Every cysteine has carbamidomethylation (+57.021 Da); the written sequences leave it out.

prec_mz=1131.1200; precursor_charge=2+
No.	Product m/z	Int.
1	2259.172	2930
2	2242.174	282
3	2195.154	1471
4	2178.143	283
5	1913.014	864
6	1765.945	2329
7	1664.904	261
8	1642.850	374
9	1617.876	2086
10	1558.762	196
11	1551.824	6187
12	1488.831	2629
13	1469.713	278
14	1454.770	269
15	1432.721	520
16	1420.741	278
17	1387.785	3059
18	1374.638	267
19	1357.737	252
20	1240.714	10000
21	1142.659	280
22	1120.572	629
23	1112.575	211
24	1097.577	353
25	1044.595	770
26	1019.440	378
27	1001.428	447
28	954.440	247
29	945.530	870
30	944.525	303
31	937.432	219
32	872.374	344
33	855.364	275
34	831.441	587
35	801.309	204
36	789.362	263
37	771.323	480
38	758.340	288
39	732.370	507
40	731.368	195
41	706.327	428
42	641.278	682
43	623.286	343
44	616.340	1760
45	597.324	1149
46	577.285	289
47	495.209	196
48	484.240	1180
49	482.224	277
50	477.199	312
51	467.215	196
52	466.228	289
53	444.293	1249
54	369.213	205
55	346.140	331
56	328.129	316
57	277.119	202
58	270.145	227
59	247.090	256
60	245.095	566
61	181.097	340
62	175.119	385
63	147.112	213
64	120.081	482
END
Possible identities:
1. (+42.01)-QVVDIIPPGPELLVSEGESIK - 0.40
Marked peaks:
m/z 147.112: y1+
m/z 1454.770: y14+
m/z 1551.824: y15+
m/z 1664.904: y16+
m/z 270.145: b2+
m/z 369.213: b3+
m/z 484.240: b4+
m/z 597.324: b5+
m/z 466.228: b4-H2O+
m/z 467.215: b4-NH3+

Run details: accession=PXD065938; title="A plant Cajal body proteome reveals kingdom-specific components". Sample: Nicotiana benthamiana. Recorded for this sample: material: leaf nuclear fractions and isolated Cajal bodies; extract: fluorescence-activated sorted nuclei and particles, crosslink reversed; method: label-free, Orbitrap Exploris 480, top20 HCD; pooled peak list. The digesting enzyme was trypsin. Charge deconvolution was applied to those fragments whose charge was readable.